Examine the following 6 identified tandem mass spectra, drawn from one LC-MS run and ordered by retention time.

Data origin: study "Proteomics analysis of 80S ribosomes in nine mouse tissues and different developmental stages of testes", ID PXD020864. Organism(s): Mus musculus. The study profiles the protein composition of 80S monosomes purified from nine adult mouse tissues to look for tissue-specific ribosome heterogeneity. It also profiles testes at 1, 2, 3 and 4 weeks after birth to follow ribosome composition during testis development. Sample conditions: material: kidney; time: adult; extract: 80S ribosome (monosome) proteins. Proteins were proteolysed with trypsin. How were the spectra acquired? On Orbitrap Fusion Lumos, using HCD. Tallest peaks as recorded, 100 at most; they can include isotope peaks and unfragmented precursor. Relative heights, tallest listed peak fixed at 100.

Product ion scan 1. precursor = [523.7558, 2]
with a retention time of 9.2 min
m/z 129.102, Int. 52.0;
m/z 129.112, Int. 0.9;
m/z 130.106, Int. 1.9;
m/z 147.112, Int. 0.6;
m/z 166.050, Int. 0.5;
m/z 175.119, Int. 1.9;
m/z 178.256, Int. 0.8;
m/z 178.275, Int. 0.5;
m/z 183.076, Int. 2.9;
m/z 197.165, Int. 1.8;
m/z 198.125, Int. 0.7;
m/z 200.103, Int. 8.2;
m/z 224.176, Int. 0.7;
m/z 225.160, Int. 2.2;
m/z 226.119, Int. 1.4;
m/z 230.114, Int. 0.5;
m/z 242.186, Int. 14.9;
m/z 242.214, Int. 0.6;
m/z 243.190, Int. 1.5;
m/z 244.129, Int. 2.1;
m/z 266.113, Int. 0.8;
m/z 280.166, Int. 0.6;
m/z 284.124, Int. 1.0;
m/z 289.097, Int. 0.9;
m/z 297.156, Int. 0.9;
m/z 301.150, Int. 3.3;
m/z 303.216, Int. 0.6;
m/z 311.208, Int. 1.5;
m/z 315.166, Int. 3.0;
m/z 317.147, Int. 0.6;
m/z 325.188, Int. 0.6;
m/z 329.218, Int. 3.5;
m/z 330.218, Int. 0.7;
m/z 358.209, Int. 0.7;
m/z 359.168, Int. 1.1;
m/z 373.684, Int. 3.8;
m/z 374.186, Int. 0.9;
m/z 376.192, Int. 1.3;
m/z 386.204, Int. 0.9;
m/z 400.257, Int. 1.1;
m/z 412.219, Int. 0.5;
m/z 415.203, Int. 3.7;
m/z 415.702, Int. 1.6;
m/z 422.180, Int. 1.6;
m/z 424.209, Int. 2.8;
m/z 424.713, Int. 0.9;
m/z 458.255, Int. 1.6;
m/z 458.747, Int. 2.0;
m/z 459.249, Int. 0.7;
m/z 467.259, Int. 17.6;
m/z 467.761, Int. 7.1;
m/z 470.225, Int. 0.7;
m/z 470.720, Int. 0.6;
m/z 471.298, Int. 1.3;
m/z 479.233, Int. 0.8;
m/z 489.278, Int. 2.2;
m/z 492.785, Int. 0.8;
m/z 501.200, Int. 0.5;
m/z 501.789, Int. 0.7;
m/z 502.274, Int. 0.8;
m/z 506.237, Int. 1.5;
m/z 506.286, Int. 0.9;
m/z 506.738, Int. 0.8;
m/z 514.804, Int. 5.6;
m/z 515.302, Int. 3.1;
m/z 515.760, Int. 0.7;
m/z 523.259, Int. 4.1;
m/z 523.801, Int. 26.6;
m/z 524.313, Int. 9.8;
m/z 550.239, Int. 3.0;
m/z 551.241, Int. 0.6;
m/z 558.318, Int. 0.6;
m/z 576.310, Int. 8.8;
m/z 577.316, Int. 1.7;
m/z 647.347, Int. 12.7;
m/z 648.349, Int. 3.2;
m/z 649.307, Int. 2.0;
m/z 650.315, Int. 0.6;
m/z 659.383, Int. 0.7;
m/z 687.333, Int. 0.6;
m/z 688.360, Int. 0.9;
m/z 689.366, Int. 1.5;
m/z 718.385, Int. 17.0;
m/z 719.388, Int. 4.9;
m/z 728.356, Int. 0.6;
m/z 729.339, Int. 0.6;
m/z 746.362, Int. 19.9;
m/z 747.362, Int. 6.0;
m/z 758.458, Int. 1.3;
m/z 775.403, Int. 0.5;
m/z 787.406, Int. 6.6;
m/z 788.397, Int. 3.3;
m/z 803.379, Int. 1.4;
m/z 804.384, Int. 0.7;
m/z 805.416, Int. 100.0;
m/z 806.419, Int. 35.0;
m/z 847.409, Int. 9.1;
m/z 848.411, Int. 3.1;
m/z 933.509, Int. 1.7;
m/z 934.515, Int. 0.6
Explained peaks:
y1 +R	175.119
y3 +SC(+57.02)	422.180
y4 +Q	550.239
y5 +V	649.307
y6 +P	746.362
y6(2+)	373.684
y7 +T	847.409
y7(2+)	424.209
b2 +AQ	200.103
b3 +T	301.150
y6-H2O	728.356
y6-NH3	729.339
y7-H2O(2+)	415.203
y8-H2O(2+)	479.233
b2-NH3	183.076
b3-NH3	284.124
y6(2+) M+1	374.186
y7-H2O(2+) M+1	415.702
y7(2+) M+1	424.713
y4 M+1	551.241
y5 M+1	650.315
y6 M+1	747.362
y7 M+1	848.411
Possible identities:
  AQTPVQSC(+57.02)R, probability 99%
Monoisotopic mass: 1045.4975 Da; Precursor error: -0.4 ppm; Taxon: Mus musculus; Precursor neutral mass: 1045.497 Da; Residues whose order the peaks leave open: A1-Q2, S7-C8
Probably co-isolated: LKSAASLNSR/2 at m/z 523.80, with b2 242.186, b3 329.218, y3 376.192, b4 400.257, y4 489.278, y5 576.310, y6 647.347, y7 718.385, y8 805.416, y9 933.509

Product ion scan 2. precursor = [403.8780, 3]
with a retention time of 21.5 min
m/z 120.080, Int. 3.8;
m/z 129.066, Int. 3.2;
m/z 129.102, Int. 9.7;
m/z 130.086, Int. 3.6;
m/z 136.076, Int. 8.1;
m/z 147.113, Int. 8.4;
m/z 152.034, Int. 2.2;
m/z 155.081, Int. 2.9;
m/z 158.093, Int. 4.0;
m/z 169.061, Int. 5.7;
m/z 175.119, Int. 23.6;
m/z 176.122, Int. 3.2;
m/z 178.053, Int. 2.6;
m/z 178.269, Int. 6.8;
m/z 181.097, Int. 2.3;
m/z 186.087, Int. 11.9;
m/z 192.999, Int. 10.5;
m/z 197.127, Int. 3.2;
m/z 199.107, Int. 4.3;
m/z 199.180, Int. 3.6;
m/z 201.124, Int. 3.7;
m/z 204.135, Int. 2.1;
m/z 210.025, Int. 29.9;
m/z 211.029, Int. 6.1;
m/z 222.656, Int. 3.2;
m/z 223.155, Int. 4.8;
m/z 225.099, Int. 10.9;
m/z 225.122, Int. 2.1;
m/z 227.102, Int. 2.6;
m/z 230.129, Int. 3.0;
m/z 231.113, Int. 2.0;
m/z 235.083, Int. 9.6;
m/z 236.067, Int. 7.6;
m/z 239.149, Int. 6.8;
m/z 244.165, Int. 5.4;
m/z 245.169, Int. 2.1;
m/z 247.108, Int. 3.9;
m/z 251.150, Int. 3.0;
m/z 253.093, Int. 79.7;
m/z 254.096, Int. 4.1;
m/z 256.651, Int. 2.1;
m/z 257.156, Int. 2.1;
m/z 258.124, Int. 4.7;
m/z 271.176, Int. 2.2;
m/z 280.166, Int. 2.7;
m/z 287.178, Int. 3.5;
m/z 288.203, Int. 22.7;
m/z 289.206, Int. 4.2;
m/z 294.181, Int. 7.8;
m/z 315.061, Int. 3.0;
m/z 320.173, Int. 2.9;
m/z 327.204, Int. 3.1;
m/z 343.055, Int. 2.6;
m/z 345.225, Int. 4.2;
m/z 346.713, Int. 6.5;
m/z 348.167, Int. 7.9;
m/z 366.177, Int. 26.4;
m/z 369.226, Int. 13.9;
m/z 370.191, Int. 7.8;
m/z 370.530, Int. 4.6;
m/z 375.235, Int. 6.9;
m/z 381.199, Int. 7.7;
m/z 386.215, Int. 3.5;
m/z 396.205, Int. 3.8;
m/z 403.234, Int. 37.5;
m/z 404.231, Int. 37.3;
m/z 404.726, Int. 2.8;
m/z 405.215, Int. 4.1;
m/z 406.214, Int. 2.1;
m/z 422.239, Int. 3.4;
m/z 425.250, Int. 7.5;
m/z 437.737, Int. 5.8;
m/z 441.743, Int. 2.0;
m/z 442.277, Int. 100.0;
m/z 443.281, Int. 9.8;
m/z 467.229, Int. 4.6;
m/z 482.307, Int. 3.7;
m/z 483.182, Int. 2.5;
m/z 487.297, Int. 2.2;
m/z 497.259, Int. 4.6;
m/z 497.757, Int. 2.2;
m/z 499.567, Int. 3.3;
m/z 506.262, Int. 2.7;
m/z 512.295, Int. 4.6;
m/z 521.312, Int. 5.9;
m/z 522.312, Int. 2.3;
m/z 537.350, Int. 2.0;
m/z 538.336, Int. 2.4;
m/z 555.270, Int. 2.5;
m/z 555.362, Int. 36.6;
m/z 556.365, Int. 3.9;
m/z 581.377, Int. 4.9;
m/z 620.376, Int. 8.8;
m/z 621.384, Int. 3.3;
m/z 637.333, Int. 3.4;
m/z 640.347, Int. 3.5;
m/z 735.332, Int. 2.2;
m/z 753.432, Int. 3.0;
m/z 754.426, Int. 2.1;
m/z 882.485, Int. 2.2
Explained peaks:
y1 +R	175.119
y2 +L	288.203
y3 +S	375.235
y4 +H	512.295
y4(2+)	256.651
y5 +Q	640.347
y6 +L	753.432
y7 +E	882.485
y7(2+)	441.743
y8(2+) +E	506.262
b2 +TP	199.107
y1-NH3	158.093
y2-NH3	271.176
y8-H2O(2+)	497.259
b2-H2O	181.097
y1 M+1	176.122
y2 M+1	289.206
y8-H2O(2+) M+1	497.757
Possible identities:
  TPEELQHSLR, probability 90%
Monoisotopic mass: 1208.6149 Da; Precursor error: -2.3 ppm; Taxon: Mus musculus; Precursor neutral mass: 1208.612 Da; Residues whose order the peaks leave open: T1-P2
Probably co-isolated: DHLPGLR/2 at m/z 404.23, with b2 253.093, y3 345.225, b3 366.177, y4 442.277, y5 555.362

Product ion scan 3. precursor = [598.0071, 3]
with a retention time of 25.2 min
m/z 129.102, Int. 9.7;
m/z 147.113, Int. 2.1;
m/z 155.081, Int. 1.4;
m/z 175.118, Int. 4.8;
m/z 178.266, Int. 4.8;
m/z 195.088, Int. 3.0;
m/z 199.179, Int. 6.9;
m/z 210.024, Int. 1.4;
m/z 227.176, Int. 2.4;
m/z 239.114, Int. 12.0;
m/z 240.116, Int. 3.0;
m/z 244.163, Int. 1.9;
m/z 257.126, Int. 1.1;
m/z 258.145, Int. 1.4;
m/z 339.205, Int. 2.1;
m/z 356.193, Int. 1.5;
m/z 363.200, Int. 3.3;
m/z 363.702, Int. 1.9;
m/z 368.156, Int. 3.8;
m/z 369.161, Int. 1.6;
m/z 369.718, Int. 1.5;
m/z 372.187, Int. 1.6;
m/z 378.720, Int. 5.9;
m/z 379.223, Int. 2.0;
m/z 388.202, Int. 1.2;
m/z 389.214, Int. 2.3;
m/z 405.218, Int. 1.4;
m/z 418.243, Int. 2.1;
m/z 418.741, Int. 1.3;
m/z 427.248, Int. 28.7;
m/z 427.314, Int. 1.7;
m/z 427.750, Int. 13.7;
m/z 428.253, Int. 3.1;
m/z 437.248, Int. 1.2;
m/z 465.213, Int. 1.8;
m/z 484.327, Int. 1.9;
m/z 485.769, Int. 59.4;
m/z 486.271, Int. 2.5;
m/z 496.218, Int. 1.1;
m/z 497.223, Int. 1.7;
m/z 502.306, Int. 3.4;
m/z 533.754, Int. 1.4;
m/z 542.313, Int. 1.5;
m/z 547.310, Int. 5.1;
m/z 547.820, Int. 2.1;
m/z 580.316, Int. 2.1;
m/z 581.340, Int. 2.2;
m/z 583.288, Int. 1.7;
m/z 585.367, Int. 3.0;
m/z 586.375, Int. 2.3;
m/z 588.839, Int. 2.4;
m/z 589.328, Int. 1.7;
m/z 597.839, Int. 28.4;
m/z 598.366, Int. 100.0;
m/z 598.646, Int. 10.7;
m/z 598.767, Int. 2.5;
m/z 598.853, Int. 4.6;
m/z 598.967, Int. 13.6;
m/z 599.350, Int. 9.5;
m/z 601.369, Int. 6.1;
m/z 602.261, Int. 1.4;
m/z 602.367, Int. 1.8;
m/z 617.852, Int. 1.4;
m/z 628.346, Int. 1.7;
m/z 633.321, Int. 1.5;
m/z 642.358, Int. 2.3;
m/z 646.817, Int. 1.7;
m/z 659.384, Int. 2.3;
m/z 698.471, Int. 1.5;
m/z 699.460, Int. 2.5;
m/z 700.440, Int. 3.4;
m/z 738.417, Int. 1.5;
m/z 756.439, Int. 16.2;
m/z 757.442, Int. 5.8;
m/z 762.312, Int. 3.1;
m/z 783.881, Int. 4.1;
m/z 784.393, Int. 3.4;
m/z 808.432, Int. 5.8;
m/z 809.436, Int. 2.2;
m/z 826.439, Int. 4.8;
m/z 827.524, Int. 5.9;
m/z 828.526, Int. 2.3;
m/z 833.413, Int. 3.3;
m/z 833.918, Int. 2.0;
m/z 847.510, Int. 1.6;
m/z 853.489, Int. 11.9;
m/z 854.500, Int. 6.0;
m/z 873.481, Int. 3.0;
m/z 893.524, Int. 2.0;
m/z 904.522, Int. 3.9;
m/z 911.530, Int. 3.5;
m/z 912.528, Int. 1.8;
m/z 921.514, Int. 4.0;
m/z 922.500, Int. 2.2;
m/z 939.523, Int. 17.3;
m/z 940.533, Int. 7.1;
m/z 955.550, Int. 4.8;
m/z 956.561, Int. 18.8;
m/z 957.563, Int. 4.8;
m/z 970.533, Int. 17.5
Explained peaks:
y1 +K	147.113
y6	659.384
y7 +P	756.439
y7(2+)	378.720
y8 +P	853.489
y8(2+)	427.248
b7	642.358
b9 +PS	826.439
b10 +L	939.523
y1-H2O	129.102
y7-H2O	738.417
y7-H2O(2+)	369.718
y8-H2O(2+)	418.243
b9-H2O	808.432
b10-H2O	921.514
b10-NH3	922.500
a10	911.530
internal-GQGL	356.193
y7(2+) M+1	379.223
y8-H2O(2+) M+1	418.741
y8(2+) M+1	427.750
y8(2+) M+2	428.253
y7 M+1	757.442
b9-H2O M+1	809.436
y8 M+1	854.500
a10 M+1	912.528
b10 M+1	940.533
Possible identities:
  KGQGLTGPSLPPGTPTRK, probability 90%
Monoisotopic mass: 1791.0003 Da; Precursor error: -0.5 ppm; Taxon: Mus musculus; Precursor neutral mass: 1790.999 Da; Residues whose order the peaks leave open: K1-G7, P8-S9, G13-R17

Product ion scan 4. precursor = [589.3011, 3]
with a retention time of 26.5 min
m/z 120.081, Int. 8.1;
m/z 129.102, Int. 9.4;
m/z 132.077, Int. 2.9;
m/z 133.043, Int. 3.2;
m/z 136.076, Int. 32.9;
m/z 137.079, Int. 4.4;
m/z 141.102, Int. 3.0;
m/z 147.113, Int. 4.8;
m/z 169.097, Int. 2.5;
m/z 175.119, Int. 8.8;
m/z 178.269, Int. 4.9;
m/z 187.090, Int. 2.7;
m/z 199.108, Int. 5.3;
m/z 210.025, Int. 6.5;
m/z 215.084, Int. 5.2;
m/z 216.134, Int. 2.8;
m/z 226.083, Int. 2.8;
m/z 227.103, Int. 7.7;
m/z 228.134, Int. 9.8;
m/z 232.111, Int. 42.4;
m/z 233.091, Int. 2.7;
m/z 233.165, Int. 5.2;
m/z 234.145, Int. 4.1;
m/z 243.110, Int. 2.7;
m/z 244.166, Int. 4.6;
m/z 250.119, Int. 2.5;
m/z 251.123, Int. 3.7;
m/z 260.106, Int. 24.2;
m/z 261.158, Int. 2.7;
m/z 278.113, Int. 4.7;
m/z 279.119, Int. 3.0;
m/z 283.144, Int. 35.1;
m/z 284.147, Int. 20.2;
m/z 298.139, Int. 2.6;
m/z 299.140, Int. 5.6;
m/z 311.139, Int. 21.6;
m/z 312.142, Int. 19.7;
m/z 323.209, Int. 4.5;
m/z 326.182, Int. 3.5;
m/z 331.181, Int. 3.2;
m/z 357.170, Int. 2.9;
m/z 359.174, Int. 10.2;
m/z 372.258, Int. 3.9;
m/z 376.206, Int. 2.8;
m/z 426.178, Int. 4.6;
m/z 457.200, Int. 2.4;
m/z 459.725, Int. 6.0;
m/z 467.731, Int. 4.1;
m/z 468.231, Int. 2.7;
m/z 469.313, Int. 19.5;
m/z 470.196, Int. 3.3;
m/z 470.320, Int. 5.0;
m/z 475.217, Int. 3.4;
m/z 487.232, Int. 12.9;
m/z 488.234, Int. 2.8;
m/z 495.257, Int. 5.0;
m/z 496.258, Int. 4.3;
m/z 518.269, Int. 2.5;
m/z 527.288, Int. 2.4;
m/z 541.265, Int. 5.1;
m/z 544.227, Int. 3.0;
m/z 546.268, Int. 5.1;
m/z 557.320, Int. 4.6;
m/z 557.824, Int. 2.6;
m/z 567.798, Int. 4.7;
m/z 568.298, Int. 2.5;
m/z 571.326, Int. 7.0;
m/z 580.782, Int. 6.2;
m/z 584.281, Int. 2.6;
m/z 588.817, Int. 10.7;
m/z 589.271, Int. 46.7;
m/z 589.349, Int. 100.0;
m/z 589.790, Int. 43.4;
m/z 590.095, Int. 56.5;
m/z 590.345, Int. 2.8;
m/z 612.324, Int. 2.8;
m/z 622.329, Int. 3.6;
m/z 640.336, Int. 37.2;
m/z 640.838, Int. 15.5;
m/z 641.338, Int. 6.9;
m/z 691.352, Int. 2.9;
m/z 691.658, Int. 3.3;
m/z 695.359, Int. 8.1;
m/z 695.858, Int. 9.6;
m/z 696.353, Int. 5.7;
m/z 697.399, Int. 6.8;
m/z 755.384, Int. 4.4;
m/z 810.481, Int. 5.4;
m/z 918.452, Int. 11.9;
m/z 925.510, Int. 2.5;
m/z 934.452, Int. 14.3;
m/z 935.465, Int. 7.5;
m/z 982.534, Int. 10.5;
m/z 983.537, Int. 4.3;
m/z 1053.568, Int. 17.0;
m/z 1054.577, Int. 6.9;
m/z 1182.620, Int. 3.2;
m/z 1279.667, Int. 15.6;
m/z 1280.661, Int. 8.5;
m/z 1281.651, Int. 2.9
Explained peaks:
y1 +K	147.113
y3 +PK	372.258
y4 +P	469.313
y6 +NN	697.399
y7 +L	810.481
y8 +D	925.510
y9 +G	982.534
y10 +A	1053.568
y10(2+)	527.288
y11 +E	1182.620
y12 +P	1279.667
y12(2+)	640.336
b2 +C(+57.02)V	260.106
b3 +V	359.174
b4 +Q	487.232
b5 +P	584.281
y1-H2O	129.102
y13-H2O(2+)	695.359
y13-NH3(2+)	695.858
a1	133.043
a2	232.111
a3	331.181
internal-PEA	298.139
internal-PPK	323.209
y4 M+1	470.320
b4 M+1	488.234
y12(2+) M+1	640.838
y12(2+) M+2	641.338
y13-NH3(2+) M+1	696.353
y9 M+1	983.537
y10 M+1	1054.577
y12 M+1	1280.661
Possible identities:
  C(+57.02)VVQPEAGDLNNPPKK, probability 99%
Monoisotopic mass: 1764.8829 Da; Precursor error: -0.8 ppm; Taxon: Mus musculus; Precursor neutral mass: 1764.881 Da; Residues whose order the peaks leave open: C1-V2, P14-K15

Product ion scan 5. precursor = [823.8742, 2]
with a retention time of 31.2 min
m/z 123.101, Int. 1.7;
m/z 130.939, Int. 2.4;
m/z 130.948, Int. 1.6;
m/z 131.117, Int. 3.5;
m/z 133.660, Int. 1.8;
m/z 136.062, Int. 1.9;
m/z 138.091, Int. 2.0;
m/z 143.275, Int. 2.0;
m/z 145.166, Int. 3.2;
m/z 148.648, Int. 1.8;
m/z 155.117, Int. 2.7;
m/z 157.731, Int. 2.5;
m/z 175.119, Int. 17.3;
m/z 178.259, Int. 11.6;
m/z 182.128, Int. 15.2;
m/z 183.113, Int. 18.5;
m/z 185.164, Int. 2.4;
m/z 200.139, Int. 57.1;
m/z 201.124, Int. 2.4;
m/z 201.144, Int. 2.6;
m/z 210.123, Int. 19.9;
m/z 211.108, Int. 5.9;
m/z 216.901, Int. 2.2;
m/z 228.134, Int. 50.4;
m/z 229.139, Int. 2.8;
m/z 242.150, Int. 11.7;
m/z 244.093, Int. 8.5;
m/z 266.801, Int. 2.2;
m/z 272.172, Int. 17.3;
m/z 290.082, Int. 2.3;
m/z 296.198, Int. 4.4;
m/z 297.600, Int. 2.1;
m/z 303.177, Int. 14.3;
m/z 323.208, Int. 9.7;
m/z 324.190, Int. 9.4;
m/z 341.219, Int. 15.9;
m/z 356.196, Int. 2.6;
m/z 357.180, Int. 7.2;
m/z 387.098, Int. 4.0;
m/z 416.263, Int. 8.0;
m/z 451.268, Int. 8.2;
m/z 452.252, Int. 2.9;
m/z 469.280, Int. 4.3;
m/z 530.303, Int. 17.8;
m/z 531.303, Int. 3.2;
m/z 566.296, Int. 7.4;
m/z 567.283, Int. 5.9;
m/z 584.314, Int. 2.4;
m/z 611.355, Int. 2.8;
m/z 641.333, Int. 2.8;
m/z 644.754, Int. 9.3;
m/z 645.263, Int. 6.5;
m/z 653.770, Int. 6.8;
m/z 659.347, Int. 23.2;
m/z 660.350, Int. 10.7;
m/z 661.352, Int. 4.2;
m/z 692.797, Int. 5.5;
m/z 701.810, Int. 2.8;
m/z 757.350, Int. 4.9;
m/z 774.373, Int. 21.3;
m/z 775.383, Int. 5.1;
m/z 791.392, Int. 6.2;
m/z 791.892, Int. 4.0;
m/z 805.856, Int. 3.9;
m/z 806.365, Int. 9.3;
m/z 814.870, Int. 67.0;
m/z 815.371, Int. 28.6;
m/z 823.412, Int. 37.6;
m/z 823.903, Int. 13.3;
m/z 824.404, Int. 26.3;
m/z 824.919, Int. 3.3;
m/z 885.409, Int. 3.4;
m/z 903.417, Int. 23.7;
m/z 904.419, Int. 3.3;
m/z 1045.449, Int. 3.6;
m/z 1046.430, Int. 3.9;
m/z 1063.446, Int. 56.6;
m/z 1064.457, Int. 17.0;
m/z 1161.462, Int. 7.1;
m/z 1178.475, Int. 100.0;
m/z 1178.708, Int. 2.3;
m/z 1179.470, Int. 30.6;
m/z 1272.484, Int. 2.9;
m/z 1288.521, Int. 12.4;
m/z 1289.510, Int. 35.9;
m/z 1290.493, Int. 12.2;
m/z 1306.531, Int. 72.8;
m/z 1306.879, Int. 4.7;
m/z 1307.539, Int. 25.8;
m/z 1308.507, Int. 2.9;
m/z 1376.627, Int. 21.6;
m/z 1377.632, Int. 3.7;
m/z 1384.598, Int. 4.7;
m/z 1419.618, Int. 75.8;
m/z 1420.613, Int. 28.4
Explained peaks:
y1 +R	175.119
y2 +Q	303.177
y3 +I	416.263
y4 +N	530.303
y5 +E	659.347
y6 +D	774.373
y7 +E	903.417
y8 +C(+57.02)	1063.446
y9 +D	1178.475
y10 +Q	1306.531
y10(2+)	653.770
y11 +I	1419.618
b2 +QV	228.134
b3 +I	341.219
b4 +Q	469.280
y5-H2O	641.333
y6-NH3	757.350
y7-H2O	885.409
y8-NH3	1046.430
y10-H2O	1288.521
y10-NH3	1289.510
b2-H2O	210.123
b2-NH3	211.108
b3-H2O	323.208
b3-NH3	324.190
b4-H2O	451.268
b4-NH3	452.252
b5-H2O	566.296
b5-NH3	567.283
a2	200.139
precursor-H2O(2+)	814.870
internal-IQ	242.150
internal-QD	244.093
internal-C(+57.02)E	290.082
internal-NIQ	356.196
internal-IQD	357.180
a2 M+1	201.144
b2 M+1	229.139
y4 M+1	531.303
y5 M+1	660.350
y5 M+2	661.352
y6 M+1	775.383
precursor-H2O(2+) M+1	815.371
y7 M+1	904.419
y8 M+1	1064.457
y9 M+1	1179.470
y10 M+1	1307.539
y11 M+1	1420.613
Possible identities:
  QVIQDC(+57.02)EDENIQR, probability 99%
Monoisotopic mass: 1645.7366 Da; Precursor error: -1.7 ppm; Taxon: Mus musculus; Precursor neutral mass: 1645.734 Da; Residues whose order the peaks leave open: Q1-V2

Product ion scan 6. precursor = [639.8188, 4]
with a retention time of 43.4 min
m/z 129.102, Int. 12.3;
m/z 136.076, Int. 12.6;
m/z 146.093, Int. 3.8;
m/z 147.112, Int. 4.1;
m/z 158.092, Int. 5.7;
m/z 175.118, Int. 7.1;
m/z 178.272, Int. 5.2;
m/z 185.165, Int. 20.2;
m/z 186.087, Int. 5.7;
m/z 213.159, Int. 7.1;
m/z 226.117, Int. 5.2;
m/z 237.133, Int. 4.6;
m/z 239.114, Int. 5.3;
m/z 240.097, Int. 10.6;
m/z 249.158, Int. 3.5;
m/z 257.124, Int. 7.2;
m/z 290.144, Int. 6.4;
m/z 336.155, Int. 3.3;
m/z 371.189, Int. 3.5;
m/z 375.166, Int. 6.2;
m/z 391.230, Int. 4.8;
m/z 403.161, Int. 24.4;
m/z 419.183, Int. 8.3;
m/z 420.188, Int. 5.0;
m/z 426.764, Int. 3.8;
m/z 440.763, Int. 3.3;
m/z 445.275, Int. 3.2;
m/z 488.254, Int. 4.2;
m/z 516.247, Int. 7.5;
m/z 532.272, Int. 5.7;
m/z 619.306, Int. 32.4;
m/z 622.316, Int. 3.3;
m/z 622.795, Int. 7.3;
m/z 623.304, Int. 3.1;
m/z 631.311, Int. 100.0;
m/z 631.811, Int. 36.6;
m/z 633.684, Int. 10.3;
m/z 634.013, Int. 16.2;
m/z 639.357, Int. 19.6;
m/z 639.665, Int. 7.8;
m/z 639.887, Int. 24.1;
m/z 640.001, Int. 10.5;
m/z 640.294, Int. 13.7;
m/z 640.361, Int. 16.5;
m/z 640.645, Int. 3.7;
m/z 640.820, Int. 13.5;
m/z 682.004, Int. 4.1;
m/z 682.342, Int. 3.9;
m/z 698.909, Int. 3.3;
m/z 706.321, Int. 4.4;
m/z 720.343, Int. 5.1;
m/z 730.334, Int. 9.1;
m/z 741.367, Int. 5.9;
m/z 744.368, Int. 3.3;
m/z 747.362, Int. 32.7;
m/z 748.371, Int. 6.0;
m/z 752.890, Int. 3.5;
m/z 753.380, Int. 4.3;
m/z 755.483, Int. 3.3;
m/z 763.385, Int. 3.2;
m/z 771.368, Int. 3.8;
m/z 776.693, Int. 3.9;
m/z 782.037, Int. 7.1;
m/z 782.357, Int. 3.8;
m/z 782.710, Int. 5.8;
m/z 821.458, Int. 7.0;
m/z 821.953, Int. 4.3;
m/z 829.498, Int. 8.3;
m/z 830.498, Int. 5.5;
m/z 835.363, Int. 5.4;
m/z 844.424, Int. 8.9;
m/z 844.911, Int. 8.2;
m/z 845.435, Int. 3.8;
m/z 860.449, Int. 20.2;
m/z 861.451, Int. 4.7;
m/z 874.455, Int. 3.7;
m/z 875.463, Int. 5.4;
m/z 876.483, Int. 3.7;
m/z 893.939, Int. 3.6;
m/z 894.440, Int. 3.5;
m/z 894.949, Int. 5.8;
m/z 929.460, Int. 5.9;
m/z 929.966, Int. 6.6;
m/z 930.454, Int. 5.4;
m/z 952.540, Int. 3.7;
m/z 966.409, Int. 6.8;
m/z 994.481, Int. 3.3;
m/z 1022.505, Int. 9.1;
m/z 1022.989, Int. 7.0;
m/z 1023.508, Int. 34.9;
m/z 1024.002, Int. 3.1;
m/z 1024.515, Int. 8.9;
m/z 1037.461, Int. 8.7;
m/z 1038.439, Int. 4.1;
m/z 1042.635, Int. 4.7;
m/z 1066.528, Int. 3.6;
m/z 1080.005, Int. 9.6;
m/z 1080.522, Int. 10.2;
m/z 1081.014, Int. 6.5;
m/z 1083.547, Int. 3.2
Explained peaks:
y1 +K	147.112
y4 +QGI	445.275
y13(2+)	844.424
y14(2+) +V	893.939
y15(2+) +A	929.460
y17(2+) +GE	1022.505
y17(3+)	682.004
y18(2+) +D	1080.005
y18(3+)	720.343
y20(3+) +NA	782.037
b2 +LV	213.159
b19(3+)	747.362
y1-H2O	129.102
a2	185.165
imm Y	136.076
y17(3+) M+1	682.342
y14(2+) M+1	894.440
y14(2+) M+2	894.949
y15(2+) M+1	929.966
Possible identities:
  LVNADGEAVYC(+57.02)KFHYKTDQGIK, probability 90%
Monoisotopic mass: 2555.2479 Da; Precursor error: -0.7 ppm; Taxon: Mus musculus; Precursor neutral mass: 2555.246 Da; Residues whose order the peaks leave open: L1-V2, N3-A4, G6-E7, Y10-D18, G20-I21
Probably co-isolated: QQYLQSIEDR/2 at m/z 640.32, with y1 175.118, b2 257.124, y2 290.144, b3 420.188, y4 532.272, y5 619.306, y7 860.449, y8 1023.508